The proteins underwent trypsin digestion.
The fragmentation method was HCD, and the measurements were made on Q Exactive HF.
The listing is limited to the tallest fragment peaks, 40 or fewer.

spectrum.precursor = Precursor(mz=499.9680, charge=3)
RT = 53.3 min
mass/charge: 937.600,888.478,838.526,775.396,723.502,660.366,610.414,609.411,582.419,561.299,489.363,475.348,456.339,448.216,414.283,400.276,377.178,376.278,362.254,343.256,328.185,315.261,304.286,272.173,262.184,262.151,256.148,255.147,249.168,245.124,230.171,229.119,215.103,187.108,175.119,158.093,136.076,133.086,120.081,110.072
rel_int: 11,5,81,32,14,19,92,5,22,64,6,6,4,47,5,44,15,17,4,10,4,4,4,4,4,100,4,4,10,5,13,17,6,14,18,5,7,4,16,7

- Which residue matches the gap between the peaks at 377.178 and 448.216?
  The gap comes to 71.038. The residue that fits is alanine (A), residue mass 71.037.

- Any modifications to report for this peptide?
  Yes. To report: a TMT 6/10/11-plex tag on the N-terminus.

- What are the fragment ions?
  262.151: y2, 610.414: b4, 838.526: b6, 561.299: y5, 448.216: y4, 400.276: b2, 775.396: y7, 582.419: a4, 660.366: y6, 175.119: y1, 229.119: int LD, 377.178: y3, 723.502: b5, 187.108: int DV-CO, 230.171: cleaved tag, 937.600: b7, 343.256: b1, 215.103: int DV, 888.478: y8, 158.093: y1-NH3, 245.124: y2-NH3, 315.261: a1, 328.185: int LDV

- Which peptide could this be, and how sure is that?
  (tmt)-LGPLLDVLADSR (near certain)

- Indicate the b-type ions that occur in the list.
  b1, b2, b4, b5, b6 and b7.